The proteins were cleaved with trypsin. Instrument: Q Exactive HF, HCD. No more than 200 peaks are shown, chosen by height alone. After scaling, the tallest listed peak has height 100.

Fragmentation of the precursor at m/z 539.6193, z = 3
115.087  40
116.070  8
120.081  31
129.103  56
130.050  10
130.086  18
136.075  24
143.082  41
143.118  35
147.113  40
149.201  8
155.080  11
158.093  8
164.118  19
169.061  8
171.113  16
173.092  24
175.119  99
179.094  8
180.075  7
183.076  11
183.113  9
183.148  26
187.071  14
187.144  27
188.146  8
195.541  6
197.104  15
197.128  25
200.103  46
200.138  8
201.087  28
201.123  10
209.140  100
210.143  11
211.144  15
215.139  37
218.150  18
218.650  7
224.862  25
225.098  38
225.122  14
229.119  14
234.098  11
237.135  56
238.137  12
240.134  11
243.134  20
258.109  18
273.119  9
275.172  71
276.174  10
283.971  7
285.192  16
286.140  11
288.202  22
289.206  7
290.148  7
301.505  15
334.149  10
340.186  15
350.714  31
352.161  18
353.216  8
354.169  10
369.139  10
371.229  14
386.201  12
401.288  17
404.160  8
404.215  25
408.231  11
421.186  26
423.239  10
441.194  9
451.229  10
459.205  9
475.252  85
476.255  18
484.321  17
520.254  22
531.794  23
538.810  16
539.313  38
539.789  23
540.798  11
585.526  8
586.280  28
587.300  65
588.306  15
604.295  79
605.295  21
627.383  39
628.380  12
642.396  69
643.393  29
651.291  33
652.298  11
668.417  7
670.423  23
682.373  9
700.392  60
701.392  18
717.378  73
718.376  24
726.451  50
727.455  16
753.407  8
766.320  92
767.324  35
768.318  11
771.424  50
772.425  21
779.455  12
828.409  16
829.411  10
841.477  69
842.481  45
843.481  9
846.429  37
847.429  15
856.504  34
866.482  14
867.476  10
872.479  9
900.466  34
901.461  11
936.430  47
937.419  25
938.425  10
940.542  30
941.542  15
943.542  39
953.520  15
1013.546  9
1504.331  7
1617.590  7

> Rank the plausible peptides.
  KLETDLAELEAEGAK - firm, 99%

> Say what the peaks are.
129.103 (y1-H2O), 130.086 (y1-NH3), 147.113 (y1), 200.138 (y2-H2O), 201.123 (y2-NH3), 218.150 (y2), 258.109 (int. AEG), 275.172 (y3), 276.174 (y3 iso1), 353.216 (b3-H2O), 371.229 (b3), 386.201 (y4-H2O), 404.215 (y4), 475.252 (y5), 476.255 (y5 iso1), 586.280 (y6-H2O), 587.300 (b5), 588.306 (b5 iso1), 604.295 (y6), 605.295 (y6 iso1), 682.373 (b6-H2O), 700.392 (b6), 701.392 (b6 iso1), 717.378 (y7), 718.376 (y7 iso1), 771.424 (b7), 772.425 (b7 iso1), 828.409 (y8-H2O), 829.411 (y8-H2O iso1), 846.429 (y8), 847.429 (y8 iso1), 872.479 (a8), 900.466 (b8), 1013.546 (b9)

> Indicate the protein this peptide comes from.
DNA-directed RNA polymerase subunit beta' (rpoC, A0ABY6I9X6), residues 176 to 190.

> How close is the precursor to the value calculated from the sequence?
Against the calculated m/z of 539.6174, the error is +3.5 ppm.

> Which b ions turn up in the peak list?
b3, b5, b6, b7, b8 and b9.